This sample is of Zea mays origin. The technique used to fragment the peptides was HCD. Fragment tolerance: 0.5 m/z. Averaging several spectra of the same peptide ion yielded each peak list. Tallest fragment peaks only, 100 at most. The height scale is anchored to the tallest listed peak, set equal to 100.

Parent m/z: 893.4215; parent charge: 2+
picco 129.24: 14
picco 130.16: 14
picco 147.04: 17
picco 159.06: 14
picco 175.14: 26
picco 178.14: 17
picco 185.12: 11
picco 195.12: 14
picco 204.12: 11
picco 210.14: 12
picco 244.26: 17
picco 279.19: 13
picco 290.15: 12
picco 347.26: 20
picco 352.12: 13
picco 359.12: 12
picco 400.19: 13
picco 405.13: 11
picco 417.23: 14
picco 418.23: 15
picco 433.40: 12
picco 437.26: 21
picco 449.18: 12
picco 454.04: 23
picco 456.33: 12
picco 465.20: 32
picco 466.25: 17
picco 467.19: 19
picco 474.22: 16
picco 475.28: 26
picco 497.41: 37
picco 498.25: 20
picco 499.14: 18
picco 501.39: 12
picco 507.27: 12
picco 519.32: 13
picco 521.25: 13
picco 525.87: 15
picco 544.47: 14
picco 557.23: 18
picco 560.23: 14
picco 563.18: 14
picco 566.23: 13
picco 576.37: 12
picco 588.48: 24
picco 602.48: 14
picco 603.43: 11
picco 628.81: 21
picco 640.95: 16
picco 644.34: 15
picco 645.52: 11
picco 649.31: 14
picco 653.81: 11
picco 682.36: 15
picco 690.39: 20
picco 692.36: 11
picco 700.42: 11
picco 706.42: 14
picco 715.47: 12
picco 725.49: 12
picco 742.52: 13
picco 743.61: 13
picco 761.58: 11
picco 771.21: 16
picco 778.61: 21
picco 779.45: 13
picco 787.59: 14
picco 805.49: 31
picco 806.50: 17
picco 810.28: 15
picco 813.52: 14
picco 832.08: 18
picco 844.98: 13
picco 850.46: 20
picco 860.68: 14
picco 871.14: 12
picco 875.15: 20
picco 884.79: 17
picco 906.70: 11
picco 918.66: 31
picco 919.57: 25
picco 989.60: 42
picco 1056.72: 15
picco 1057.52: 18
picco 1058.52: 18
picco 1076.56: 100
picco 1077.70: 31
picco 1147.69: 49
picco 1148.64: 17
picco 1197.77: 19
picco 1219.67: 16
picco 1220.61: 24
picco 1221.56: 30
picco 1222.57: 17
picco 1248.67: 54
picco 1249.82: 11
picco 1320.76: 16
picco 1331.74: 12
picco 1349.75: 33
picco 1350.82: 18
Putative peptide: SAMM[Oxidation]TTASALDNTGASIK, very strong
Mods: oxidation on M4
Formula: C71H124N20O29S2
Explained intensity: 34%
Bond coverage: 15 of 17
Residues the ladder does not order: S1-A2, S16-I17
Annotation: 147.04 y_1 | 159.06 b_2 | 290.15 b_3 | 347.26 y_3 | 418.23 y_4 | 437.26 b_4 | 475.28 y_5 | 576.37 y_6 | 682.36 a_7 | 690.39 y_7 | 692.36 b_7-H2O | 805.49 y_8 | 806.50 y_8 M+1 | 918.66 y_9 | 989.60 y_10 | 1076.56 y_11 | 1077.70 y_11 M+1 | 1147.69 y_12 | 1148.64 y_12 M+1 | 1248.67 y_13 | 1249.82 y_13 M+1 | 1331.74 y_14-H2O | 1349.75 y_14 | 1350.82 y_14 M+1